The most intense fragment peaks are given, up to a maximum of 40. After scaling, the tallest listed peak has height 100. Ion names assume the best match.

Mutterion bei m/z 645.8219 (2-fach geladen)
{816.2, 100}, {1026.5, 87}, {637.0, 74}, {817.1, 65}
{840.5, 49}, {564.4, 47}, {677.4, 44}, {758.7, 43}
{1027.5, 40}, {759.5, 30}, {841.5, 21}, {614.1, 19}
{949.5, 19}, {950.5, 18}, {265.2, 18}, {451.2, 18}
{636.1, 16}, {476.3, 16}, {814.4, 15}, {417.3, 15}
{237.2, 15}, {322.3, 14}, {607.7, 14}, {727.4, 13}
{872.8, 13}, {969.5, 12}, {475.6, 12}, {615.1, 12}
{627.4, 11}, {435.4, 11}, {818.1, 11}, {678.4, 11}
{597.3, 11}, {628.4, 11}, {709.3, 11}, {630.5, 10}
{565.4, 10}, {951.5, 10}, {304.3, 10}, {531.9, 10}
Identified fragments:
435.4  y3 +LFR
564.4  y4 +E
677.4  y5 +I
840.5  y6 +Y
1026.5  y8 +GE
265.2  b2 +YT
451.2  b4 +GE
614.1  b5 +Y
727.4  b6 +I
417.3  y3-H2O
709.3  b6-H2O
237.2  a2
304.3  b3-H2O or y2-H2O
322.3  y2 or b3
969.5  y7 or b8
637.0  precursor-H2O++
565.4  y4 M+1
678.4  y5 M+1
841.5  y6 M+1
1027.5  y8 M+1
Top hit: YTGEYIELFR
Reliability: 99%
Precursor error: +0.0 ppm
Explained intensity: 55%
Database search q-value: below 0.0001

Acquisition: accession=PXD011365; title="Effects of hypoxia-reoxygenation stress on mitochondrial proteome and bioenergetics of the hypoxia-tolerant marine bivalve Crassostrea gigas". The sample was prepared from Magallana gigas. The sample: material: gill mitochondria; extract: phosphoprotein-enriched mitochondrial proteins. Protease for the digest: trypsin. MS2 resolution: low (0.5 m/z tolerance).